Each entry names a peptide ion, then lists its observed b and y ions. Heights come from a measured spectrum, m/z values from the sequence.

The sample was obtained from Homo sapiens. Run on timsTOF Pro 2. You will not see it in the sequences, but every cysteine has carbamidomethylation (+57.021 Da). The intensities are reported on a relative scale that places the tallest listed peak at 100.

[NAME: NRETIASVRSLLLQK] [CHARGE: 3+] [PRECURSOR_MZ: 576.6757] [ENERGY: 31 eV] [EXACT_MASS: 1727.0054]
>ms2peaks
670.89 (100) b12 2+
727.43 (56) b13 2+
791.46 (53) b14 2+
614.34 (26) b11 2+
664.92 (23) y12 2+
388.26 (21) y3
275.17 (21) y2
514.29 (18) b9 2+
614.33 (18) b5
400.19 (17) b3
429.28 (15) y7 2+
557.80 (14) b10 2+
729.44 (13) y13 2+
772.39 (11) b7
501.24 (7) b4
701.46 (7) y6
685.36 (5) b6
1340.76 (3) b12
501.34 (1) y4
//

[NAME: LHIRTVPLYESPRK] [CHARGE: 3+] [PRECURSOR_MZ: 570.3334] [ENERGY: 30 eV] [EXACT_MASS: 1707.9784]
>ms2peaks
779.40 (100) y6
487.30 (65) y4
360.73 (56) b6 2+
495.27 (54) y8 2+
390.21 (49) y6 2+
616.34 (48) y5
989.54 (42) y8
311.20 (38) b5 2+
547.33 (38) b9 2+
409.26 (37) b7 2+
720.45 (36) b6
798.45 (35) y13 2+
611.85 (32) b10 2+
930.59 (31) b8
251.15 (28) b2
621.38 (28) b5
1093.65 (25) b9
729.92 (24) y12 2+
892.49 (23) y7
673.38 (23) y11 2+
465.80 (22) b8 2+
400.27 (21) y3
364.23 (14) b3
817.50 (8) b7
//

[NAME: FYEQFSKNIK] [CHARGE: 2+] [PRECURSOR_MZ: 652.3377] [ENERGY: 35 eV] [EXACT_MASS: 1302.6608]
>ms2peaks
736.44 (100) y6
864.49 (82) y7
589.37 (80) y5
802.34 (63) b6
993.54 (59) y8
715.31 (56) b5
502.33 (53) y4
568.24 (45) b4
311.14 (42) b2
1044.48 (39) b8
1157.56 (38) b9
930.44 (35) b7
440.18 (29) b3
1156.60 (23) y9
//

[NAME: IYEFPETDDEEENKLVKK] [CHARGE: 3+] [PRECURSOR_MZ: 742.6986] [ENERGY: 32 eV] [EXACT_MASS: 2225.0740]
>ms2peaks
975.47 (100) y16 2+
724.37 (84) y12 2+
858.54 (59) y7
277.15 (55) b2
1057.00 (55) y17 2+
837.42 (53) y14 2+
553.27 (43) b4
976.44 (37) b16 2+
987.58 (35) y8
406.20 (32) b3
275.21 (30) y2
1116.63 (28) y9
910.95 (26) y15 2+
1040.49 (17) b17 2+
779.36 (11) b6
1368.55 (4) b11
//

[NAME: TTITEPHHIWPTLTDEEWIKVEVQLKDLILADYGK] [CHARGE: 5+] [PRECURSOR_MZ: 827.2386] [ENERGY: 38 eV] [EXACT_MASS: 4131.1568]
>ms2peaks
515.77 (100) b9 2+
459.23 (87) b8 2+
608.81 (77) b10 2+
738.43 (77) y13 2+
916.53 (68) y16 2+
316.19 (62) b3
568.32 (62) y10 2+
666.35 (59) y6
1007.54 (58) y9
1303.19 (53) y22 2+
657.34 (49) b11 2+
546.28 (48) b5
1195.15 (46) y20 2+
367.20 (46) y3
504.27 (42) y9 2+
779.43 (42) y7
973.07 (42) y17 2+
1359.73 (35) y23 2+
417.23 (35) b4
917.45 (35) b8
553.26 (34) y5
892.51 (31) y8
1414.71 (29) b12
1551.82 (28) y26 2+
482.22 (27) y4
780.39 (26) b7
1094.52 (25) b18 2+
643.33 (12) b6
1030.53 (11) b9
1216.61 (11) b10
1458.78 (6) y25 2+
//

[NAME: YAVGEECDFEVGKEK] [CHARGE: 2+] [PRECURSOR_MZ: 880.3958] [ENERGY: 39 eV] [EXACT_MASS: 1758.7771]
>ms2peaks
334.18 (100) b3
520.24 (85) b5
235.11 (80) b2
1299.52 (78) b11
649.28 (74) b6
1200.45 (71) b10
1071.41 (70) b9
924.34 (61) b8
1111.51 (58) y9
1240.55 (55) y10
560.34 (50) y5
951.48 (40) y8
461.27 (39) y4
391.20 (38) b4
836.45 (35) y7
689.38 (29) y6
1426.62 (24) y12
//

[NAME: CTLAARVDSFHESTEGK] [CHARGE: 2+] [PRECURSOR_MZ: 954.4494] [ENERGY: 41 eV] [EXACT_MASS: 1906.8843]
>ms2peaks
1121.54 (100) b10
887.44 (56) b8
434.22 (53) y4
521.26 (52) y5
934.43 (52) y8
1021.46 (44) y9
1387.64 (26) b12
//

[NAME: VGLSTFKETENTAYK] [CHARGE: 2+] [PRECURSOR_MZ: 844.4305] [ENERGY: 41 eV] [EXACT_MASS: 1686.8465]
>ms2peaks
1083.53 (100) y9
725.35 (93) y6
310.18 (92) y2
357.21 (69) b4
381.21 (67) y3
1206.60 (65) b11
963.51 (59) b9
1092.56 (54) b10
1378.68 (43) b13
955.44 (31) y8
862.47 (24) b8
1541.75 (11) b14
826.39 (10) y7
1230.60 (10) y10
//

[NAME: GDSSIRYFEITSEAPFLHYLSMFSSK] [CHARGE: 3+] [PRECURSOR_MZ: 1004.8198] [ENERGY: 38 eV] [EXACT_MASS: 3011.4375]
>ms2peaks
321.18 (100) y3
728.87 (89) y12 2+
778.86 (66) b14 2+
922.95 (58) y16 2+
743.35 (57) b13 2+
764.39 (54) y13 2+
584.79 (53) b10 2+
779.37 (52) b7
900.93 (51) b16 2+
616.30 (50) b6
550.27 (48) y9 2+
1026.00 (47) b18 2+
468.25 (46) y4
799.40 (45) y7
1044.01 (45) y18 2+
1107.53 (45) b19 2+
1099.52 (43) y9
1527.77 (43) y13
1207.59 (40) b21 2+
1164.07 (39) b20 2+
599.29 (39) y5
635.31 (39) b11 2+
1433.67 (36) b25 2+
686.32 (36) y6
1485.69 (32) b13
827.39 (32) b15 2+
606.81 (31) y10 2+
957.47 (25) b17 2+
1055.48 (25) b9
1346.64 (25) b23 2+
1390.16 (22) b24 2+
1456.73 (21) y12
1556.72 (19) b14
979.49 (18) y17 2+
1168.56 (16) b10
1359.68 (15) y11
962.47 (14) y8
1212.61 (10) y10
//